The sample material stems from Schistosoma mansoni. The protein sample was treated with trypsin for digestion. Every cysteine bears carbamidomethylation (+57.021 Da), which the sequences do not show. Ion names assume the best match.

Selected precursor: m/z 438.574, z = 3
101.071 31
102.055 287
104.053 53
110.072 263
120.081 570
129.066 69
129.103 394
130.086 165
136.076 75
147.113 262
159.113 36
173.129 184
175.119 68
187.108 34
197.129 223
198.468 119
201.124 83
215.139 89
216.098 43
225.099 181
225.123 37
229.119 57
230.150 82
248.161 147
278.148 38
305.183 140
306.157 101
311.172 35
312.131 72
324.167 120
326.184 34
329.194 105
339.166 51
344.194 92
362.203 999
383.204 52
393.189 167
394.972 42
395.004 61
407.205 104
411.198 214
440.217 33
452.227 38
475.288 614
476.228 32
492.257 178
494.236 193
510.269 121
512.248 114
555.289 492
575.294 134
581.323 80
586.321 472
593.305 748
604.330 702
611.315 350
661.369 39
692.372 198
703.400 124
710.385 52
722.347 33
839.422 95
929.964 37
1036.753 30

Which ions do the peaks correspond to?
147.11 is y1 | 248.16 is y2 | 305.18 is y3 | 362.20 is y4 | 475.29 is y5 | 604.33 is y6 | 703.40 is y7 | 187.11 is b2 | 324.17 is b3 | 411.20 is b4 | 510.27 is b5 | 611.32 is b6 | 306.16 is b6++ | 710.39 is b7 | 839.42 is b8 | 129.10 is y1-H2O | 130.09 is y1-NH3 | 230.15 is y2-H2O | 344.19 is y4-H2O | 586.32 is y6-H2O | 393.19 is b4-H2O | 492.26 is b5-H2O | 593.31 is b6-H2O | 692.37 is b7-H2O | 575.29 is b12-H2O++ | 159.11 is a2 | 383.20 is a4 | 173.13 is internal-VT-CO | 201.12 is internal-VT | 216.10 is internal-GGT | 225.10 is internal-SH | 229.12 is internal-VE | 312.13 is internal-SHS | 102.06 is immonium E | 110.07 is immonium H

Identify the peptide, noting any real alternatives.
VSHSVTVEIGGTK
Probability correct: 99%

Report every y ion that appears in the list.
y1, y2, y3, y4, y5, y6 and y7.

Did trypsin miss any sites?
None.

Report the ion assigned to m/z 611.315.
For m/z 611.315, the assignment is b6: the first 6 residues (VSHSVT), charge 1+.

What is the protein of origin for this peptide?
Hemicentin-1 (A0A5K4FDL1), residues 926 to 938.